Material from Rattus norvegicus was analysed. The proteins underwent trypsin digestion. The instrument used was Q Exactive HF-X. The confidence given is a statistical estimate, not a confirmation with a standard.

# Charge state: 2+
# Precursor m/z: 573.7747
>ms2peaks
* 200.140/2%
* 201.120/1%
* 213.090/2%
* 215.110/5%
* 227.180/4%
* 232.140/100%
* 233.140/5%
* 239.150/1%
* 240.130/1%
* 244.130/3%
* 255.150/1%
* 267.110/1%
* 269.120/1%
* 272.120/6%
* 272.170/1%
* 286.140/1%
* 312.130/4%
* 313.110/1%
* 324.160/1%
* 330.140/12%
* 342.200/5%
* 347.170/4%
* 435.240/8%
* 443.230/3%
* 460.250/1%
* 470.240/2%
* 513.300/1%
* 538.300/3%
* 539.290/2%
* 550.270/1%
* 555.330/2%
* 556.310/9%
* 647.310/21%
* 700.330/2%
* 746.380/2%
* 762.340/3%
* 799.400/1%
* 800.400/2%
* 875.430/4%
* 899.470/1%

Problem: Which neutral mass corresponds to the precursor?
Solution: In daltons, 1145.535, from (m/z − 1.00728) × 2.

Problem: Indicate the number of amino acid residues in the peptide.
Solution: Number of residues: 10.

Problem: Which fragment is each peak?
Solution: 272.170 y2; 435.240 y3; 550.270 y4; 647.310 y5; 324.160 y5(2+); 762.340 y6; 875.430 y7; 272.120 b3; 255.150 y2-17; 244.130 a3

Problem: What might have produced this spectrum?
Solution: DGVLDPDYPR
P(correct): 99%